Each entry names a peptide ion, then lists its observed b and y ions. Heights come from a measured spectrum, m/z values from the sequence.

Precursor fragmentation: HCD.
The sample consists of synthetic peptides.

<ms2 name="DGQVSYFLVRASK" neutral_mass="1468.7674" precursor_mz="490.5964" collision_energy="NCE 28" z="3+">
<masses>147.113 173.056 301.114 305.182 337.221 400.183 410.756 461.283 492.287 535.803 560.352 585.338 649.367 673.436 677.878 820.504 983.567 1070.599</masses>
<heights>0.050 0.140 0.240 0.020 0.030 0.040 0.180 0.060 0.270 1.000 0.120 0.760 0.100 0.190 0.030 0.210 0.050 0.040</heights>
<ion>"y1" "b2" "b3" "y3" "y6^2" "b4" "y7^2" "y4" "y8^2" "y9^2" "y5" "y10^2" "y11^2" "y6" "y12^2" "y7" "y8" "y9"</ion>
</ms2>

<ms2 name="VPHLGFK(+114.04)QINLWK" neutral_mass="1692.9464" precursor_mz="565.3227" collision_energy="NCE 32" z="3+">
<masses>147.113 197.128 333.192 334.187 446.276 447.253 504.293 511.283 560.319 567.825 595.838 624.348 624.846 651.361 673.403 680.890 681.388 749.420 797.946 801.462 1021.558 1043.600 1247.690 1248.685</masses>
<heights>0.750 0.320 0.870 0.330 0.330 0.260 0.230 0.100 0.930 0.110 0.090 0.130 0.080 0.230 1.000 0.150 0.180 0.320 0.500 0.770 0.090 0.100 0.140 0.150</heights>
<ion>"y1" "b2" "y2" "b3" "y3" "b7^2" "b5" "b8^2" "y4" "b9^2" "y8^2" "y9^2" "b10^2" "b6" "y5" "y10^2" "b11^2" "y11^2" "y12^2" "y6" "b8" "y7" "y9" "b10"</ion>
</ms2>

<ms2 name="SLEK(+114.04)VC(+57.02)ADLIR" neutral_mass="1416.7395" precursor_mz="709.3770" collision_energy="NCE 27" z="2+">
<masses>175.119 201.123 288.203 330.166 401.287 516.314 544.798 572.304 587.351 609.319 622.321 665.861 671.372 747.382 831.403 846.450 902.440 1017.467 1088.588 1130.551 1217.631 1243.635</masses>
<heights>0.140 0.180 0.080 0.080 0.130 0.140 0.330 0.260 0.190 0.400 0.020 0.080 0.270 1.000 0.060 0.860 0.040 0.030 0.230 0.030 0.180 0.050</heights>
<ion>"y1" "b2" "y2" "b3" "y3" "y4" "y8^2" "b4" "y5" "y9^2" "b10^2" "y10^2" "b5" "y6" "b6" "y7" "b7" "b8" "y8" "b9" "y9" "b10"</ion>
</ms2>

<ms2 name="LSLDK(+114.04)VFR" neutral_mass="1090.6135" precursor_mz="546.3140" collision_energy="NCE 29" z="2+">
<masses>175.119 201.123 322.187 332.200 389.714 421.256 429.234 446.256 489.772 663.394 671.372 770.441 778.421 891.505 917.509 978.537</masses>
<heights>0.210 0.430 0.310 0.040 0.120 0.270 0.070 0.660 0.460 0.380 0.050 0.060 1.000 0.780 0.040 0.710</heights>
<ion>"y1" "b2" "y2" "y4^2" "y5^2" "y3" "b4" "y6^2" "y7^2" "y4" "b5" "b6" "y5" "y6" "b7" "y7"</ion>
</ms2>

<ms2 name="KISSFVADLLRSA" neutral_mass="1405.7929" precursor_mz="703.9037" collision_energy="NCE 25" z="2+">
<masses>242.186 329.218 333.188 416.250 446.272 559.356 563.319 615.864 659.380 662.387 674.383 733.424 745.420 844.489 848.451 991.557 1074.619 1078.589 1165.621 1278.705</masses>
<heights>0.276 0.069 0.103 0.034 0.069 0.345 0.138 0.310 0.138 0.241 0.138 0.069 0.483 0.345 0.241 0.172 0.069 0.103 1.000 0.345</heights>
<ion>"b2" "b3" "y3" "b4" "y4" "y5" "b5" "b11^2" "b12^2" "b6" "y6" "b7" "y7" "y8" "b8" "y9" "b10" "y10" "y11" "y12"</ion>
</ms2>

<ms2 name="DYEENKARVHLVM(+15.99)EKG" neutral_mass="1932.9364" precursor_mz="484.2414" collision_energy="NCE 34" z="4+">
<masses>204.134 279.098 290.144 333.177 346.686 385.882 408.140 414.867 415.215 428.580 464.750 466.594 480.212 503.733 509.608 542.800 552.623 578.319 579.281 606.977 621.797 642.366 678.339 692.365 699.388 727.873 763.909 829.424</masses>
<heights>0.763 0.447 0.066 0.237 0.079 0.026 0.066 0.026 0.092 0.079 0.066 0.237 0.434 0.053 0.303 0.066 1.000 0.290 0.290 0.132 0.303 0.145 0.105 0.092 0.197 0.039 0.105 0.053</heights>
<ion>"y2" "b2" "y5^2" "y3" "y6^2" "y10^3" "b3" "b10^3" "y7^2" "y11^3" "y8^2" "y12^3" "y4" "b8^2" "y13^3" "y9^2" "y14^3" "y10^2" "y5" "y15^3" "b10^2" "y11^2" "b11^2" "y6" "y12^2" "b12^2" "y13^2" "y7"</ion>
</ms2>

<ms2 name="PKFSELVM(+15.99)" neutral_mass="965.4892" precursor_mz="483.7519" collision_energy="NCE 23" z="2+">
<masses>166.053 226.155 265.122 351.695 373.223 378.206 401.229 460.255 507.248 589.298 594.280 702.382 741.349 801.451 869.444</masses>
<heights>1.000 0.130 0.260 0.020 0.020 0.060 0.060 0.030 0.020 0.080 0.020 0.300 0.070 0.970 0.050</heights>
<ion>"y1" "b2" "y2" "b6^2" "b3" "y3" "b7^2" "b4" "y4" "b5" "y5" "b6" "y6" "b7" "y7"</ion>
</ms2>

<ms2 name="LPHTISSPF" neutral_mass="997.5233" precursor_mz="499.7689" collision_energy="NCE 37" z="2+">
<masses>166.086 211.144 263.139 348.203 350.171 417.229 449.251 562.335 649.367 736.399</masses>
<heights>0.090 0.040 1.000 0.100 0.020 0.040 0.130 0.070 0.010 0.070</heights>
<ion>"y1" "b2" "y2" "b3" "y3" "b8^2" "b4" "b5" "b6" "b7"</ion>
</ms2>

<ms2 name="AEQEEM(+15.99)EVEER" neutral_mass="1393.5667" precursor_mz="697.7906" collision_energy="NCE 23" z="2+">
<masses>175.119 201.087 304.162 329.146 404.679 433.204 458.188 532.273 587.231 597.751 661.315 662.272 734.266 808.351 863.309 937.393 962.377 1066.436 1091.420 1194.494 1220.462</masses>
<heights>0.100 0.220 0.190 0.240 0.010 0.430 0.140 0.150 0.100 1.000 0.160 0.100 0.070 0.250 0.080 0.360 0.150 0.460 0.060 0.190 0.040</heights>
<ion>"y1" "b2" "y2" "b3" "y6^2" "y3" "b4" "y4" "b5" "y9^2" "y5" "y10^2" "b6" "y6" "b7" "y7" "b8" "y8" "b9" "y9" "b10"</ion>
</ms2>

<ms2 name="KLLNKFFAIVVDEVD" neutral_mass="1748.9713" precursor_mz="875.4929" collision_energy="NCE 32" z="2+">
<masses>134.045 233.113 242.186 355.270 469.313 477.183 481.795 538.337 587.871 597.408 637.405 694.919 744.477 759.440 891.545 962.582 1075.666 1174.735 1273.803 1388.830 1517.873</masses>
<heights>0.230 0.590 0.140 0.210 0.140 0.090 0.180 0.650 0.720 0.210 0.140 1.000 0.150 0.270 0.210 0.420 0.850 0.610 0.210 0.100 0.190</heights>
<ion>"y1" "y2" "b2" "b3" "b4" "y4" "b8^2" "b9^2" "b10^2" "b5" "b11^2" "b12^2" "b6" "b13^2" "b7" "b8" "b9" "b10" "b11" "b12" "b13"</ion>
</ms2>

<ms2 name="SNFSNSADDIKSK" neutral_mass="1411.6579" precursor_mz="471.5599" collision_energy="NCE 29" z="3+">
<masses>147.113 202.082 234.145 238.166 295.679 349.151 353.193 362.240 388.711 432.227 436.183 475.324 489.249 532.765 590.351 606.299 705.378 776.415 863.447 977.490 1064.522</masses>
<heights>0.170 1.000 0.210 0.110 0.050 0.090 0.020 0.220 0.090 0.250 0.020 0.200 0.310 0.460 0.190 0.550 0.570 0.320 0.350 0.180 0.100</heights>
<ion>"y1" "b2" "y2" "y4^2" "y5^2" "b3" "y6^2" "y3" "y7^2" "y8^2" "b4" "y4" "y9^2" "y10^2" "y5" "y11^2" "y6" "y7" "y8" "y9" "y10"</ion>
</ms2>

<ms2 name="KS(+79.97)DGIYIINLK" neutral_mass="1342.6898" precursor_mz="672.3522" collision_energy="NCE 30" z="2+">
<masses>147.113 260.197 296.101 374.240 411.128 429.194 487.324 581.233 600.408 608.305 744.296 763.471 857.380 876.555 933.577 970.465 1048.604 1084.507 1197.592 1215.602</masses>
<heights>0.456 0.522 0.174 0.869 0.174 0.065 0.674 0.087 0.370 0.130 0.130 1.000 0.348 0.109 0.478 0.283 0.565 0.261 0.152 0.348</heights>
<ion>"y1" "y2" "b2" "y3" "b3" "b7^2" "y4" "b5" "y5" "y10^2" "b6" "y6" "b7" "y7" "y8" "b8" "y9" "b9" "b10" "y10"</ion>
</ms2>

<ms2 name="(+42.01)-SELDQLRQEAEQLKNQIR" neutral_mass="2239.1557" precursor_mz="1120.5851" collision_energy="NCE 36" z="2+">
<masses>130.050 175.119 259.092 288.203 372.177 416.262 487.203 530.305 615.262 658.399 728.346 756.916 771.484 813.458 877.487 884.447 899.542 912.958 935.000 991.543 1028.585 1099.622 1141.548 1212.585 1228.664 1341.628 1356.723 1469.687 1582.771</masses>
<heights>0.050 0.340 0.070 0.060 0.160 0.080 0.100 0.110 0.040 0.080 0.040 0.030 0.060 0.040 1.000 0.100 0.170 0.070 0.070 0.220 0.070 0.210 0.100 0.040 0.080 0.140 0.160 0.070 0.050</heights>
<ion>"b1" "y1" "b2" "y2" "b3" "y3" "b4" "y4" "b5" "y5" "b6" "y12^2" "y6" "y13^2" "y14^2" "b7" "y7" "b15^2" "y15^2" "y16^2" "y8" "y9" "b9" "b10" "y10" "b11" "y11" "b12" "b13"</ion>
</ms2>